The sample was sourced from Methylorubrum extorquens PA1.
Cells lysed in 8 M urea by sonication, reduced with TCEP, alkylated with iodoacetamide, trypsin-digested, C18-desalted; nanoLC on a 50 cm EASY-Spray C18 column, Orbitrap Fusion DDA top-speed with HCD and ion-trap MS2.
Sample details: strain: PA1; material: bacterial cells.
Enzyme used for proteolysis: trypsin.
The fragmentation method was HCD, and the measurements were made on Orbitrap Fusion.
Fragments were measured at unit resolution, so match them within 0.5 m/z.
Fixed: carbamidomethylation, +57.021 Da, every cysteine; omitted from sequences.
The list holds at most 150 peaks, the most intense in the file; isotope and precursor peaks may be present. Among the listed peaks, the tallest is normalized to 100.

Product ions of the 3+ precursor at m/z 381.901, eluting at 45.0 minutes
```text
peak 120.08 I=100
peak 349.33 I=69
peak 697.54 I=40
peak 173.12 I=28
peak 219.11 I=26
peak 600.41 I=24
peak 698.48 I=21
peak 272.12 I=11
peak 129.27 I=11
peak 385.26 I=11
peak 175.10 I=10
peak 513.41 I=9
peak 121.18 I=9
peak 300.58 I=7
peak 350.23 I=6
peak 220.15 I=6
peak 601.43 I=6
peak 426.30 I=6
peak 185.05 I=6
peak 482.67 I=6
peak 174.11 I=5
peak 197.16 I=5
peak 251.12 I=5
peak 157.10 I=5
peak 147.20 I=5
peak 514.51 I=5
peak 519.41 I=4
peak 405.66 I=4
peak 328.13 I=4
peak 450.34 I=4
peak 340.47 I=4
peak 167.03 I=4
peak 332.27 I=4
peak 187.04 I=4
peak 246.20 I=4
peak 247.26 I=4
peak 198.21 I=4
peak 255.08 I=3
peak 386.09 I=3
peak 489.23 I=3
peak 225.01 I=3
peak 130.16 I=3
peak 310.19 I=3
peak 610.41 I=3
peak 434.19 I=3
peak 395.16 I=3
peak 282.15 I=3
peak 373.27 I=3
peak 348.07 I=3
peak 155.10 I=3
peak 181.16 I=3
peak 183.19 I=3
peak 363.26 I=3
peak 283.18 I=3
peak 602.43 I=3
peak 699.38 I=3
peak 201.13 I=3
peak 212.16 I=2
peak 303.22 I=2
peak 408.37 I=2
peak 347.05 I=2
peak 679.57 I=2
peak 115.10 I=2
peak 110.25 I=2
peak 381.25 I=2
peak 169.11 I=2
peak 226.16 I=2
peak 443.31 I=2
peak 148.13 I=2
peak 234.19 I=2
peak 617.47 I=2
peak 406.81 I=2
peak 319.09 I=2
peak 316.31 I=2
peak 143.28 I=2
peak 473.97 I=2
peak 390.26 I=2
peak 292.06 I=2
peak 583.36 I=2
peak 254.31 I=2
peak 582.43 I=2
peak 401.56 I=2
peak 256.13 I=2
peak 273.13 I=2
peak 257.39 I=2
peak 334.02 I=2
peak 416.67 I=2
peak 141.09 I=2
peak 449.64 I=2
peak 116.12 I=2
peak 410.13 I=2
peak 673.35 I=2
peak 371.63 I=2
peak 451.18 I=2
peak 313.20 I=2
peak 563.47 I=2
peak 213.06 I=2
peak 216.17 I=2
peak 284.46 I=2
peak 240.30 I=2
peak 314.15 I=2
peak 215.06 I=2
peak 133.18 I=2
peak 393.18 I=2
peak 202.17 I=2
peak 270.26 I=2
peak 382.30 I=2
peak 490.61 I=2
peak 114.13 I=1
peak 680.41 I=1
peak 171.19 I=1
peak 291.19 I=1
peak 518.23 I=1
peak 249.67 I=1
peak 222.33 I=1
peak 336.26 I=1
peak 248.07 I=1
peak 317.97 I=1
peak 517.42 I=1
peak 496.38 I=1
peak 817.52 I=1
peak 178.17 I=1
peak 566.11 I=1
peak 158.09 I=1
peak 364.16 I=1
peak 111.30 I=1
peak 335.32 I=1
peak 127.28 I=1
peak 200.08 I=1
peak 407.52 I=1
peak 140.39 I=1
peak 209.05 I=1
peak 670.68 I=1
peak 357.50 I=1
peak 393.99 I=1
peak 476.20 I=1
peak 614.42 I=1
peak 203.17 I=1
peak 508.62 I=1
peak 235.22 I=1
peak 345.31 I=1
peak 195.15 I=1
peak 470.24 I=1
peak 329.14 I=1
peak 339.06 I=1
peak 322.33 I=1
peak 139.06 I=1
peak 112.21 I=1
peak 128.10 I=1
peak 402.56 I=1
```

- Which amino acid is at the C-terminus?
  R, that is, arginine.

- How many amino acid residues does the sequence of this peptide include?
  Peptide length = 10 residues.

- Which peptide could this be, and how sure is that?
  FVSIPSKLPR
Match probability: 99%

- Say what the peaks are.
  175.10 = y1, 272.12 = y2, 385.26 = y3, 513.41 = y4, 600.41 = y5, 697.54 = y6, 349.33 = y6²⁺, 219.11 = a2, 120.08 = immonium F, 386.09 = y3 13C, 601.43 = y5 13C, 698.48 = y6 13C

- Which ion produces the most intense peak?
  Assignment for m/z 120.08: immonium F, i.e. the immonium ion of phenylalanine.

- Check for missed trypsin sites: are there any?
  After K7; 1 in total.

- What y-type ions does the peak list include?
  y1, y2, y3, y4, y5 and y6.